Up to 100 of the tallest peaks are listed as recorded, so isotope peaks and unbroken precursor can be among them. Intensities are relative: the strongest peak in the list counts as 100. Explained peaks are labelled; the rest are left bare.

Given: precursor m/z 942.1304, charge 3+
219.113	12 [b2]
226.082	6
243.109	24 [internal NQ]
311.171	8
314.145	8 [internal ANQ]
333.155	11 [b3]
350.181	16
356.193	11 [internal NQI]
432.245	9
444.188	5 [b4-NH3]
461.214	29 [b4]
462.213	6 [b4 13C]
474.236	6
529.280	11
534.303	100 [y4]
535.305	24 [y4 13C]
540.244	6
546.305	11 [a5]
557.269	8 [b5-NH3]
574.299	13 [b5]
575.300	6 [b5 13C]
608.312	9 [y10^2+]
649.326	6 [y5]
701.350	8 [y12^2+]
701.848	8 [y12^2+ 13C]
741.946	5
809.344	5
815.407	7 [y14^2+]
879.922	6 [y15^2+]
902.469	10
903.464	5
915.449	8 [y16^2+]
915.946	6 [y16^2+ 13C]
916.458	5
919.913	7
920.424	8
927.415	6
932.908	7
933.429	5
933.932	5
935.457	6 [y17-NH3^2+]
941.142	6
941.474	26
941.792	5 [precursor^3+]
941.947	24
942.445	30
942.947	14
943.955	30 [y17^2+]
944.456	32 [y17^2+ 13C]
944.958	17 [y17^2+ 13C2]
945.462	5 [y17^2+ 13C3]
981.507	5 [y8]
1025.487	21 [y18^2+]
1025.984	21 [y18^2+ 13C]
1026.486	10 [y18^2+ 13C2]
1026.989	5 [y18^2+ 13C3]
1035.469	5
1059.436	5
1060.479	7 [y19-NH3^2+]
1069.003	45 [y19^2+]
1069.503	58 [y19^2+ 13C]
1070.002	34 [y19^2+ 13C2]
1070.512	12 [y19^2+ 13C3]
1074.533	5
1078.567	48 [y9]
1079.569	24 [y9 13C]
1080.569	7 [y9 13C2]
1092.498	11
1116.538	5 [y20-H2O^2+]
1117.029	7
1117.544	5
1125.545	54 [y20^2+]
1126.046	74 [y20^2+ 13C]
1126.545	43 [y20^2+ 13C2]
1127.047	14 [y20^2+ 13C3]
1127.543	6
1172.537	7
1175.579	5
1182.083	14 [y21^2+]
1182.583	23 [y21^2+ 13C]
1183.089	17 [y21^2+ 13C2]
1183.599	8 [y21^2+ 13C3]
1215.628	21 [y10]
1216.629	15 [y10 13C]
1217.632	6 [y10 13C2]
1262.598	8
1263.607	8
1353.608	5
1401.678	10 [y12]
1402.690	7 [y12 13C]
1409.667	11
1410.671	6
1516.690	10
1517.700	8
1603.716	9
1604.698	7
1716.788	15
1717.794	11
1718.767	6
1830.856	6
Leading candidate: FANQILSYGAELDADHPGFKDPVYR isolated at M+1 (probable, 90%)
Chemical formula: C129H187N33O39 | Explained intensity: 72% | Bonds covered: 16 of 24 | Protein: Phenylalanine-4-hydroxylase (PAH, P00439) | Protein positions: 131-155 | Species: Homo sapiens | Precursor neutral mass: 2823.369 Da (M+1 peak) | Order not fixed by the main ion series: F1-A2, L12-D13, A14-D15, G18-K20, P22-R25

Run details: Biological source: Homo sapiens. The sample: run type: fraction series; strain: Hep3B; material: cells; health: hepatocellular carcinoma; method: Q Exactive, data-dependent LC-MS/MS; fraction: fraction 10. The fragments were produced by HCD.